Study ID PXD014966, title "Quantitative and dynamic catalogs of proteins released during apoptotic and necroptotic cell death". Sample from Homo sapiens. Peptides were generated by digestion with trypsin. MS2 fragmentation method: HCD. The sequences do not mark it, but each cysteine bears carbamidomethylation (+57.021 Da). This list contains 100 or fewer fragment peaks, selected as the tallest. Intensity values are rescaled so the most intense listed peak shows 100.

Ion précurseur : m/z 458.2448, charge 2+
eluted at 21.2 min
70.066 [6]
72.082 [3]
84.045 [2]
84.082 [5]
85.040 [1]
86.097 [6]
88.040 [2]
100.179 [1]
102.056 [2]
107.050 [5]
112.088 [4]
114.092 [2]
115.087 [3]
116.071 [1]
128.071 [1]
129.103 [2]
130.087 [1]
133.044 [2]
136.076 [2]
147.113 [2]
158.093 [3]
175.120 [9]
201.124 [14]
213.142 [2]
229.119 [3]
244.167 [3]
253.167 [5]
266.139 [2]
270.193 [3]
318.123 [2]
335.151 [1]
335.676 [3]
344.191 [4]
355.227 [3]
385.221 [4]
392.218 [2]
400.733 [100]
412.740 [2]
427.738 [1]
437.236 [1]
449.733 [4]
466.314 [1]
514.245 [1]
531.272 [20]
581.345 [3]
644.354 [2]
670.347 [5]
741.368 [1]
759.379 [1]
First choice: DIRPVCR [firm]
Molecular formula: C37H66N14O11S
Calculated mass: 914.4756 Da
Precursor error: -0.6 ppm
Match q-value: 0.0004
Protein: ATP-dependent RNA helicase DDX39A (DDX39A, O00148)
Protein positions: 233-239
Organism: Homo sapiens
Measured neutral mass: 914.475 Da
Labelled peaks:
70.066: immonium P
72.082: immonium V
86.097: immonium L/I
88.040: a1
112.088: immonium R-NH3
133.044: immonium C(cam)
158.093: y1-NH3
175.120: y1
201.124: a2
229.119: b2
266.139: y4(2+)
270.193: IR internal
318.123: y2-NH3
335.151: y2
335.676: y5-NH3(2+)
344.191: y5(2+)
385.221: b3
392.218: y6-NH3(2+)
400.733: y6(2+)
449.733: precursor-NH3(2+)
466.314: IRPV internal
514.245: y4-NH3
531.272: y4
581.345: b5
670.347: y5-NH3
741.368: b6